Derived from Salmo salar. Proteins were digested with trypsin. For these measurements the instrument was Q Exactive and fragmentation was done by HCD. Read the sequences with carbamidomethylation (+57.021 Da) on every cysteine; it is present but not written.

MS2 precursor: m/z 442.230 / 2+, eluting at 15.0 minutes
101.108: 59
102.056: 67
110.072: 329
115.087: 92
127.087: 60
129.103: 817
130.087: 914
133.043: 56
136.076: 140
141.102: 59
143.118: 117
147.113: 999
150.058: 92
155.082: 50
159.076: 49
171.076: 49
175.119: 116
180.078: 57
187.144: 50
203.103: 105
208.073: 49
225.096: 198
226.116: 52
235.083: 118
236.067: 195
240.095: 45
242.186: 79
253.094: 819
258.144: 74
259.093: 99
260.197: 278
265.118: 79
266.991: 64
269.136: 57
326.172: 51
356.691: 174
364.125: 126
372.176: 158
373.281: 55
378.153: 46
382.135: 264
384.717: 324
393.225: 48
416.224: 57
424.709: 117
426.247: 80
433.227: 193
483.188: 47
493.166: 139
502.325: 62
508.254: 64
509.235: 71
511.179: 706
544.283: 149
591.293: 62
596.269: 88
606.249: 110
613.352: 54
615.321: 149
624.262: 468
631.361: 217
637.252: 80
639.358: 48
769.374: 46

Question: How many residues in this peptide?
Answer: The peptide has 7 residues.

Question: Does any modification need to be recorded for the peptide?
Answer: Yes. Present: deamidation on Q3.

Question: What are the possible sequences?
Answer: DHQ(+0.98)EILK (prob. 0.99)

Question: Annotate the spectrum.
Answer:
| m/z | ion |
|---|---|
| 101.108 | immonium K |
| 102.056 | immonium E |
| 110.072 | immonium H |
| 129.103 | y1-H2O |
| 130.087 | y1-NH3 |
| 147.113 | y1 |
| 225.096 | a2 |
| 235.083 | b2-H2O |
| 242.186 | y2-H2O |
| 253.094 | b2 |
| 259.093 | int Q(+0.98)E |
| 260.197 | y2 |
| 364.125 | b3-H2O |
| 372.176 | int Q(+0.98)EI |
| 373.281 | y3 |
| 382.135 | b3 |
| 384.717 | y6++ |
| 433.227 | precursor-H2O++ |
| 493.166 | b4-H2O |
| 502.325 | y4 |
| 509.235 | int HQ(+0.98)EI |
| 511.179 | b4 |
| 596.269 | a5 |
| 606.249 | b5-H2O |
| 613.352 | y5-H2O |
| 624.262 | b5 |
| 631.361 | y5 |

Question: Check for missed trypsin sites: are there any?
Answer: There are none.

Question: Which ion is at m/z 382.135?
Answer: The peak at m/z 382.135 belongs to b3, i.e. the first 3 residues (DHQ), charge 1+.

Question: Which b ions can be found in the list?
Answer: b2, b3, b4 and b5.